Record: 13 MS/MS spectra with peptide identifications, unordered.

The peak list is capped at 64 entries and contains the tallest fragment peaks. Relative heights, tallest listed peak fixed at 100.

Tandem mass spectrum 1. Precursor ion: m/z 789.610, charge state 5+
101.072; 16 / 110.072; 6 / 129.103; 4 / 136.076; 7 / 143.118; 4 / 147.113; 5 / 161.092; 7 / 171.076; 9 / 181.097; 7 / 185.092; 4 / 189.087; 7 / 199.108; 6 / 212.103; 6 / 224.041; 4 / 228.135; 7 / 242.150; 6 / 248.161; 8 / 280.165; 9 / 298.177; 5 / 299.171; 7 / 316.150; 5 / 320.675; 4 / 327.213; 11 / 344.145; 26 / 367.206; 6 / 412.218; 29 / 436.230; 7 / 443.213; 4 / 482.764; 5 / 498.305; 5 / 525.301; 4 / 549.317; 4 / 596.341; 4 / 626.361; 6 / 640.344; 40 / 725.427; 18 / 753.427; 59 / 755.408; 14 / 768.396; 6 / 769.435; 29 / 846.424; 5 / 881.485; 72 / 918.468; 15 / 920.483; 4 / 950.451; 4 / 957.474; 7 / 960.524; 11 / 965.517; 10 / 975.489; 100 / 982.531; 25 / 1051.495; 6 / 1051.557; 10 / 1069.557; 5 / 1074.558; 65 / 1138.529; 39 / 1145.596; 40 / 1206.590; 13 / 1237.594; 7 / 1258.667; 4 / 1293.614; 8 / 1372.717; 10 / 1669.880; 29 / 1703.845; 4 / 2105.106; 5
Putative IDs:
#1 IGRPSELQTSGGGSDANVIAGHGIPTVNLAVGYEQIHTK: 99%
Assigned peaks: y1 147.113, y2 248.161, y4 498.305, y5 626.361, y6 755.408, y7 918.468, y8 975.489, y9 1074.558, y10 1145.596, y11 1258.667, y12 1372.717, y15 1669.880, y20 2105.106, b3 327.213, b6 640.344, b6(2+) 320.675, b7 753.427, b8 881.485, b9 982.531, b10 1069.557, y1-H2O 129.103, y3-H2O 367.206, y8-H2O 957.474, b9-NH3 965.517, b9-H2O(2+) 482.764, b10-H2O 1051.557, a2 143.118, a7 725.427, int. TS-CO 161.092, int. TS-H2O 171.076, int. PT-H2O 181.097, int. PS 185.092, int. TS 189.087, int. PT 199.108, int. NL 228.135, int. LQ 242.150, int. PTV-H2O 280.165, int. PTV 298.177, int. NLA 299.171, int. PTVN 412.218, int. PTVNL 525.301, int. PTVNLA 596.341, Imm-Q 101.072, Imm-H 110.072, Imm-Y 136.076

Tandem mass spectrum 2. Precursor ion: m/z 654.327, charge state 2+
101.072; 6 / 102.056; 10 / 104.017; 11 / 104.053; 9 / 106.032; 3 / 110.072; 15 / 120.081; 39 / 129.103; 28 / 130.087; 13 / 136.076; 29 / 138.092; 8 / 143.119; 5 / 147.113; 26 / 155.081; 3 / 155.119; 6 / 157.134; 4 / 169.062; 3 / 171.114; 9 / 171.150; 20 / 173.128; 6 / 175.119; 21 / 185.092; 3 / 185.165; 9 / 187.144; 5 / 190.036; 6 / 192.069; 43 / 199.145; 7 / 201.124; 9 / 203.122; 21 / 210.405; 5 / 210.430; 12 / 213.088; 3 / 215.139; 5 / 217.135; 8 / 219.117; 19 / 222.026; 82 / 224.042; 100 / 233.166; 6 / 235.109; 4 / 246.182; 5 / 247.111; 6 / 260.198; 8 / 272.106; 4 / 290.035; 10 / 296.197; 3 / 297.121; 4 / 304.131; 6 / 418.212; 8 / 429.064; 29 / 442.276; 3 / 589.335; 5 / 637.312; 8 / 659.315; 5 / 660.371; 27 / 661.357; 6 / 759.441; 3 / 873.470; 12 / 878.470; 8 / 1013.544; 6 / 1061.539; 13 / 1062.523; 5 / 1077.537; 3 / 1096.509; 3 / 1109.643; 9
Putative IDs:
#1 M(+15.99)VGMNVAEATLR: 90%
Assigned peaks: y1 175.119, y5 589.335, y6 660.371, y7 759.441, y8 873.470, y10 1061.539, b2 247.111, b3 304.131, y4-H2O 442.276, a2 219.117, Imm-E 102.056, Imm-M 104.053

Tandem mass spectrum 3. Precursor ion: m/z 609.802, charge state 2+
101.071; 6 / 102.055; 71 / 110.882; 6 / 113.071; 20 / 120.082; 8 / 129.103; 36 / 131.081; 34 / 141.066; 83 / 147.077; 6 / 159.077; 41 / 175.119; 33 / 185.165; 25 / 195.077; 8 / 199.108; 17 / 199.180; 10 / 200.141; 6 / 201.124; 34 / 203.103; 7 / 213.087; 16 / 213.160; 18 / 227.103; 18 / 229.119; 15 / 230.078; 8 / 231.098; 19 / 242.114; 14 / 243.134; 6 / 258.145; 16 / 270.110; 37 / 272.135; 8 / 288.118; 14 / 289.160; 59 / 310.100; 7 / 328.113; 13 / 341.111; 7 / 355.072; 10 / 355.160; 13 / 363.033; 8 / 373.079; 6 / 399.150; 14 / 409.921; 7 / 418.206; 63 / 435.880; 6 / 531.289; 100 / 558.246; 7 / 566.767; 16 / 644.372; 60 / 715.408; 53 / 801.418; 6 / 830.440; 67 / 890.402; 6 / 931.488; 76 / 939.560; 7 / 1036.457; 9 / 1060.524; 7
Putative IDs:
#1 GTETDALIENR: 99%
Assigned peaks: y1 175.119, y2 289.160, y3 418.206, y4 531.289, y5 644.372, y6 715.408, y7 830.440, y8 931.488, y9 1060.524, b2 159.077, b3 288.118, y2-NH3 272.135, b2-H2O 141.066, b3-H2O 270.110, a2 131.081, int. TE-CO 203.103, int. TE-H2O 213.087, int. TE 231.098, int. IE 243.134, Imm-E 102.055

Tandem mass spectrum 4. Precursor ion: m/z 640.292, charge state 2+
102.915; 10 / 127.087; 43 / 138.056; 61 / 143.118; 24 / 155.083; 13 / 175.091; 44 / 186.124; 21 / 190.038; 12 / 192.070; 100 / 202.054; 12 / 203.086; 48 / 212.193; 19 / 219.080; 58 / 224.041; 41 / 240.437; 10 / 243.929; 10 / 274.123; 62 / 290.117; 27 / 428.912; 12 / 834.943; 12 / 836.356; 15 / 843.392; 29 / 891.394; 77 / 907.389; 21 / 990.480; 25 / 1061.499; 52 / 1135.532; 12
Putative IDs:
#1 AM(+15.99)AVAQEQEMR: 90%
Assigned peaks: y7 891.394, y8 990.480, y9 1061.499, b2 219.080, b3 290.117, b2-CH4SO 155.083

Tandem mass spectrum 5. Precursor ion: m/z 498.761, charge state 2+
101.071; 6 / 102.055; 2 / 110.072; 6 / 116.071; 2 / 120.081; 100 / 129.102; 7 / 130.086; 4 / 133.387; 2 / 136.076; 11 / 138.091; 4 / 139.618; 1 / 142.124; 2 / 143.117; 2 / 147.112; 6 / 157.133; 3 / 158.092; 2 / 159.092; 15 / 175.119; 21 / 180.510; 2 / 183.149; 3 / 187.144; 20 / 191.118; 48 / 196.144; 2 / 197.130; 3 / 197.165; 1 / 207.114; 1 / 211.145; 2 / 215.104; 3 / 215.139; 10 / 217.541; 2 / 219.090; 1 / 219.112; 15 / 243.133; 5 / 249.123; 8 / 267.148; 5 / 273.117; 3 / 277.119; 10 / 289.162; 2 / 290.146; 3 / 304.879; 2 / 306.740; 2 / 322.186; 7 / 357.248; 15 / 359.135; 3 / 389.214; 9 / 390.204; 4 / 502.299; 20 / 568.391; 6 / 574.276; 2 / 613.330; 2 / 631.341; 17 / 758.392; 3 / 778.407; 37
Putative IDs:
#1 AFFELVDR: 99%
Assigned peaks: y1 175.119, y2 290.146, y3 389.214, y4 502.299, y5 631.341, y6 778.407, b2 219.112, y1-NH3 158.092, y2-NH3 273.117, y5-H2O 613.330, a2 191.118, int. VD 215.104, int. EL-CO 215.139, int. EL 243.133, int. FE-CO 249.123, int. FE 277.119, int. FEL 390.204, Imm-E 102.055, Imm-F 120.081

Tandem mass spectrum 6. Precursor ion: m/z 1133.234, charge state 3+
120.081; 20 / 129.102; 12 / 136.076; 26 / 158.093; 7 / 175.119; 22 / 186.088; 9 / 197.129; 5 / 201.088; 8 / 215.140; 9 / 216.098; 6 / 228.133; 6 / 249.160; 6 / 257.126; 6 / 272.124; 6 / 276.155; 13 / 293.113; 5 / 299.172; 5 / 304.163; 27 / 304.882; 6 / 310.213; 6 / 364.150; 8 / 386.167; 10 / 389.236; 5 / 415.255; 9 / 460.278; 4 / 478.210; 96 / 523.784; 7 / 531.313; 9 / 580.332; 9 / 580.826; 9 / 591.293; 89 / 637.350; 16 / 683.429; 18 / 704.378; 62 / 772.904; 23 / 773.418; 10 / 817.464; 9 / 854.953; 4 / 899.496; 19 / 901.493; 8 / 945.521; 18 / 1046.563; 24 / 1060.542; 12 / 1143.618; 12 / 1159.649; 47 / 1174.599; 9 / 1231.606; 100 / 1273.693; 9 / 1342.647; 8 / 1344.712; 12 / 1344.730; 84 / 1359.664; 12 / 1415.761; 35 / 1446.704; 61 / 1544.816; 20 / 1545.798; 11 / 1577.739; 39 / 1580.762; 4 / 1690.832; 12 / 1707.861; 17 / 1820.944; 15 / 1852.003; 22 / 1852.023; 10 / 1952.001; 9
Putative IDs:
#1 RGLAATISEFINAAEYIMSQGNDQIILC[+71.0371]ER: 90%
Assigned peaks: y1 175.119, y2 304.163, y3 478.210, y4 591.293, y5 704.378, y6 817.464, y7 945.521, y8 1060.542, y9 1174.599, y10 1231.606, y11 1359.664, y12 1446.704, y13 1577.739, y14 1690.832, b7 683.429, b9 899.496, b10 1046.563, b10(2+) 523.784, b11 1159.649, b11(2+) 580.332, b12 1273.693, b12(2+) 637.350, b13 1344.730, b14 1415.761, b15 1544.816, b15(2+) 772.904, b16 1707.861, b17 1820.944, b18 1952.001, y1-NH3 158.093, y11-NH3 1342.647, int. NA 186.088, int. TI-H2O 197.129, int. AE 201.088, int. TI 215.140, int. SQ 216.098, int. IN 228.133, int. NAA 257.126, int. AAE 272.124, int. EY 293.113, int. INA 299.172, int. SEF 364.150, int. NAAE 386.167, Imm-F 120.081, Imm-Y 136.076

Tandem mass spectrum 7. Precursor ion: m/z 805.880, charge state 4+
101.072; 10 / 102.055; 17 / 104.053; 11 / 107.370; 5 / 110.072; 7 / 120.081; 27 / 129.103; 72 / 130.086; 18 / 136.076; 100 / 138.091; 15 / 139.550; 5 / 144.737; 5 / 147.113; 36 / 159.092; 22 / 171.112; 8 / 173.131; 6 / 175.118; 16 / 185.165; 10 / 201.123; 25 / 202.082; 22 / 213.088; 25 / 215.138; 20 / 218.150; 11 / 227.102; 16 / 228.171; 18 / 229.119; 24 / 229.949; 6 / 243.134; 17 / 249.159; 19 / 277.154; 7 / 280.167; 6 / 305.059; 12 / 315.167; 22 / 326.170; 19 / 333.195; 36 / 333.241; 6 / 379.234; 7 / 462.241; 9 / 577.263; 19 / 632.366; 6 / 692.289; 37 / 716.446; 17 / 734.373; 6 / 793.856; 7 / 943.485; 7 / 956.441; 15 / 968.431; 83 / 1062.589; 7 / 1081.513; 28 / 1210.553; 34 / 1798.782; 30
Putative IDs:
#1 VKEGSDDYRYFPEPDLVELYIDDEWK: 90%
Assigned peaks: y1 147.113, y2 333.195, y3 462.241, y4 577.263, y5 692.289, y7 968.431, y8 1081.513, y9 1210.553, b2 228.171, b13(2+) 793.856, b15 1798.782, b16(2+) 956.441, y1-H2O 129.103, y1-NH3 130.086, int. DL-CO 201.123, int. PD 213.088, int. EL-CO 215.138, int. PE 227.102, int. DL 229.119, int. EL 243.134, int. LY-CO 249.159, int. LY 277.154, int. KEG 315.167, int. PDL 326.170, Imm-E 102.055, Imm-F 120.081, Imm-Y 136.076, Imm-W 159.092

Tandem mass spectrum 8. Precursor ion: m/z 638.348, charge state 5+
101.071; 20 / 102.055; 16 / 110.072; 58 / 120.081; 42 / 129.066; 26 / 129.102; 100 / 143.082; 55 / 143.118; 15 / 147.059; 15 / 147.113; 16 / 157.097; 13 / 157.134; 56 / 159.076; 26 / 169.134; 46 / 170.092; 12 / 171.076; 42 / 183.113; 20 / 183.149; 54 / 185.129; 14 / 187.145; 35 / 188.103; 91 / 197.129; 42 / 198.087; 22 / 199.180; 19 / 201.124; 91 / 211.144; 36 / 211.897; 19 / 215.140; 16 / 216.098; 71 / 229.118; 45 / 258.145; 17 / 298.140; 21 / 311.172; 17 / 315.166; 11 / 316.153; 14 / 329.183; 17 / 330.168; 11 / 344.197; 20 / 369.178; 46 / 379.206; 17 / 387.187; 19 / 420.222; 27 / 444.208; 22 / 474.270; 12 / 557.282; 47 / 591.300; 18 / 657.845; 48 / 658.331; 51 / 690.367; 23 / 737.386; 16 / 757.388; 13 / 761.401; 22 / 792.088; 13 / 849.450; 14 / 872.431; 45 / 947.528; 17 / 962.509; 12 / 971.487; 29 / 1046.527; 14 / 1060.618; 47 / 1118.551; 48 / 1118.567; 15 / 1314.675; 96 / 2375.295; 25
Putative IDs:
#1 NTLDISAVPILKQETHLPVFVDVTHSTGR: 90%
Assigned peaks: y4 420.222, y5 557.282, y6 658.331, y7 757.388, y7(2+) 379.206, y8 872.431, y9 971.487, y10 1118.551, y12 1314.675, y12(2+) 657.845, y21(3+) 792.088, b2 216.098, b3 329.183, b4 444.208, b2-H2O 198.087, b3-H2O 311.172, a2 188.103, int. SAV 258.145, int. DIS-H2O 298.140, int. DIS 316.153, int. TLD 330.168, int. PVF 344.197, int. DISA 387.187, Imm-Q 101.071, Imm-E 102.055, Imm-H 110.072, Imm-F 120.081

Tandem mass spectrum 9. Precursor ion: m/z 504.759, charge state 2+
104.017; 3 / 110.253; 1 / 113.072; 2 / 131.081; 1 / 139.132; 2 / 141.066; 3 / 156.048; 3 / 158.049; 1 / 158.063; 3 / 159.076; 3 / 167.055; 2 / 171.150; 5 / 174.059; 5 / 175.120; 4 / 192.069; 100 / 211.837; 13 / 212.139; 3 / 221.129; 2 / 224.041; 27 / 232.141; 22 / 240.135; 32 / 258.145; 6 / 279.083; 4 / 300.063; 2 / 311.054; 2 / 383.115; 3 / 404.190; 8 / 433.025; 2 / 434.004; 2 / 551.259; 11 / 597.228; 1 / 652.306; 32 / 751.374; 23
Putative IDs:
#1 GTVVTFGDGR: 99%
Assigned peaks: y1 175.120, y2 232.141, y4 404.190, y5 551.259, y6 652.306, y7 751.374, b2 159.076, b3 258.145, b2-H2O 141.066, b3-H2O 240.135, a2 131.081

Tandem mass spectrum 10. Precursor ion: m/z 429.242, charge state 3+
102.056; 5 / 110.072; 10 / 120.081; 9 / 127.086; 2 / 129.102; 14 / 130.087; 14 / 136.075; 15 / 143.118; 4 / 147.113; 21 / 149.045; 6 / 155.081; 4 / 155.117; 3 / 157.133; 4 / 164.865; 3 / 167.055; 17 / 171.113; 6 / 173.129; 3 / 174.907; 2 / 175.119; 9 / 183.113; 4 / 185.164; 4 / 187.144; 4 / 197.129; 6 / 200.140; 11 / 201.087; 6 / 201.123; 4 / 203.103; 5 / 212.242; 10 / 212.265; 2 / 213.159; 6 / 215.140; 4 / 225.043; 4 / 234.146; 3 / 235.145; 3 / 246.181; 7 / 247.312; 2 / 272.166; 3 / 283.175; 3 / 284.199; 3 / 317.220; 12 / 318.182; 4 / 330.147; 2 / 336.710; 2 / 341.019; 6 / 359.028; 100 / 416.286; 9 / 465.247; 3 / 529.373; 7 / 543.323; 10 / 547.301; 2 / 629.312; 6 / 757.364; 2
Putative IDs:
#1 ITENNGQLVAVK: 99%
Assigned peaks: y1 147.113, y2 246.181, y3 317.220, y4 416.286, y5 529.373, b2 215.140, y1-H2O 129.102, y1-NH3 130.087, b2-H2O 197.129, a2 187.144, int. LVA 284.199, Imm-E 102.056

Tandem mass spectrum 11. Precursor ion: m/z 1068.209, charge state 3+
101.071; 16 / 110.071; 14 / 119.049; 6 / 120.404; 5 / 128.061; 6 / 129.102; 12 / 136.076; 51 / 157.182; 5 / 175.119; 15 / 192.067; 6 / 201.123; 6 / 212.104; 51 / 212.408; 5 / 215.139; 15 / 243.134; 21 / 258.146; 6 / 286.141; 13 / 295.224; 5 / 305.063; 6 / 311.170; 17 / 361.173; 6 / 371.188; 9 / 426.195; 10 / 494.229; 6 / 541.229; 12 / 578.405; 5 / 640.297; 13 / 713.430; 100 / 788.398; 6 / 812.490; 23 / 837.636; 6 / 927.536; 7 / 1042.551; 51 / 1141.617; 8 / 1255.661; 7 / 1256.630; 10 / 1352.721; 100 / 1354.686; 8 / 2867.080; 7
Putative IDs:
#1 LEQYDVIIHTTSVGMYPNVDDVPLSLQR: 90%
Assigned peaks: y1 175.119, y6 713.430, y7 812.490, y9 1042.551, y10 1141.617, y11 1255.661, y12 1352.721, b2 243.134, b3 371.188, a2 215.139, int. LS 201.123, int. PN 212.104, int. PNV 311.170, int. PNVD 426.195, int. PNVDDV 640.297, Imm-Q 101.071, Imm-H 110.071, Imm-Y 136.076

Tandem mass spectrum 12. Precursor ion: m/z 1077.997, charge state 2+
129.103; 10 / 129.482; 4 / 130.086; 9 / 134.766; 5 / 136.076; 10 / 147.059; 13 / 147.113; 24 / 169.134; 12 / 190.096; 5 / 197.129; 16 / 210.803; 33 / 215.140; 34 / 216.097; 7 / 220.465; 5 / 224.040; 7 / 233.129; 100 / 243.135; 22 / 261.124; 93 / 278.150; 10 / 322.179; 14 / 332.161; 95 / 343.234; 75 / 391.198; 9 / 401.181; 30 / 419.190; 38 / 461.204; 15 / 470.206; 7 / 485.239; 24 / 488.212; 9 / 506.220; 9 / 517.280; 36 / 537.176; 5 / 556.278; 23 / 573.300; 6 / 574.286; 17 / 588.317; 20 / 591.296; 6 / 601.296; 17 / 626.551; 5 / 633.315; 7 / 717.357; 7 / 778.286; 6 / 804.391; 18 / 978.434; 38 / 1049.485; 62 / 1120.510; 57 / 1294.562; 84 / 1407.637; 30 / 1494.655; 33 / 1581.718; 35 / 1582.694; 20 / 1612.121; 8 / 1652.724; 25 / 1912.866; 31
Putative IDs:
#1 ELPYASSLC[+71.0371]AAC[+71.0371]SEAC[+71.0371]PVK: 90%
Assigned peaks: y1 147.113, y3 343.234, y4 517.280, y5 588.317, y6 717.357, y7 804.391, y8 978.434, y9 1049.485, y10 1120.510, y11 1294.562, y12 1407.637, y13 1494.655, y14 1581.718, y15 1652.724, y17 1912.866, b2 243.135, b5 574.286, y1-H2O 129.103, y1-NH3 130.086, b3-H2O 322.179, b4-H2O 485.239, b5-H2O 556.278, a2 215.140, int. PV-CO 169.134, int. PV 197.129, int. PY-CO 233.129, int. PY 261.124, int. PYA 332.161, int. PYAS 419.190, int. PYASS 506.220, Imm-Y 136.076

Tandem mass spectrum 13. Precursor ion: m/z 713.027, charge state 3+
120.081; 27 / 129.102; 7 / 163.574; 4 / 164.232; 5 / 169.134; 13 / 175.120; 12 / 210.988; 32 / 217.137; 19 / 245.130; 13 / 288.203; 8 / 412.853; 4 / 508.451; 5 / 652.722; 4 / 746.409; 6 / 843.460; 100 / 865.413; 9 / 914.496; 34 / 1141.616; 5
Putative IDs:
#1 LMFVTDSAMNIAPSLEELR: 90%
Assigned peaks: y1 175.120, y2 288.203, y6 746.409, y7 843.460, y8 914.496, y10 1141.616, b2 245.130, b8 865.413, a2 217.137, Imm-F 120.081

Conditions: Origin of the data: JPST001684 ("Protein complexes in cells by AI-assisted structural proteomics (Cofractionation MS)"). The sample material stems from Bacillus subtilis subsp. subtilis str. 168. The protease here was trypsin. The instrument in this experiment was Q Exactive.